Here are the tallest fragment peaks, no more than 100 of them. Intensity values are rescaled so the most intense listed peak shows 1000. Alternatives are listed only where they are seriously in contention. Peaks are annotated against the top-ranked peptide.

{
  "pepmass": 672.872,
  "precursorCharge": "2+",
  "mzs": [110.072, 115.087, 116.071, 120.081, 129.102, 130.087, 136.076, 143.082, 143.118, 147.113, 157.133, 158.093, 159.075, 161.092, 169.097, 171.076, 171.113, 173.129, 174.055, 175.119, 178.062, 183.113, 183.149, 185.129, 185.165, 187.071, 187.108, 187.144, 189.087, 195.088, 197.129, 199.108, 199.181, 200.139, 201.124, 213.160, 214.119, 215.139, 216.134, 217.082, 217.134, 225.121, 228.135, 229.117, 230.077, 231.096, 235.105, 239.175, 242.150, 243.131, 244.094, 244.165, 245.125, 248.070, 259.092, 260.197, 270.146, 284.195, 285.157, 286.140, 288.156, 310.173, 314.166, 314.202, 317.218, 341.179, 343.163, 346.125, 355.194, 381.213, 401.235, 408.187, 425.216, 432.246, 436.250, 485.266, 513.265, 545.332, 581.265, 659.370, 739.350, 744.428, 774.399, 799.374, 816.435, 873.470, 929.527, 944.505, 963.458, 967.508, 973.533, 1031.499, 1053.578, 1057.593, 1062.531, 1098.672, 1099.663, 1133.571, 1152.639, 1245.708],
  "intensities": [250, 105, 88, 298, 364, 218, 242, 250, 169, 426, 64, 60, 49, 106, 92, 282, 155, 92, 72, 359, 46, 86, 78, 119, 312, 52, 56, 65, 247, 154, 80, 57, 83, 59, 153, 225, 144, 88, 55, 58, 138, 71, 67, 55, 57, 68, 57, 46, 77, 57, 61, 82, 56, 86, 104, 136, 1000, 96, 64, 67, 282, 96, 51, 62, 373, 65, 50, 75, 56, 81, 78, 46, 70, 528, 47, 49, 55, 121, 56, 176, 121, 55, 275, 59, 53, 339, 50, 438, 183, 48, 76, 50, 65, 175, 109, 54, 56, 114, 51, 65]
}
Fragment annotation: 147.113 (y1 +K), 260.197 (y2 +L), 317.218 (y3 +G), 432.246 (y4 +N[+0.9840]), 545.332 (y5 +L), 659.370 (y6 +N), 774.399 (y7 +D), 873.470 (y8 +V), 944.505 (y9 +A), 1057.593 (y10 +L), 189.087 (b2 +ST), 288.156 (b3 +V), 129.102 (y1-H2O), 130.087 (y1-NH3), 171.076 (b2-H2O), 270.146 (b3-H2O), 161.092 (a2), 284.195 (int. VLA), 286.140 (int. AVD), 343.163 (int. DNL)
Assignment: STVLAVDNLN[+0.9840]GLK
Certainty: firm
Elemental formula: C58H101N15O21 | Matched intensity: 43% | Bonds covered: 11 of 12 | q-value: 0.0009 | Protein: RNA-binding motif protein, X-linked 2 (LOC118268465, A0A2H1VU74) | Residues: 87-99 | Stretches of unproven order: S1-T2

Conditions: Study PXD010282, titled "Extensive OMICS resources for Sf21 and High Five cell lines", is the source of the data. Species listed for the study: Spodoptera frugiperda and Trichoplusia ni. The sample: strain: Sf21; material: cells; extract: tryptic peptides, high pH reversed-phase prefractionated; method: MaxQuant Andromeda peak list, HCD FTMS. Proteins were cut into peptides with trypsin. Note that fragments of known charge are reported as if singly charged.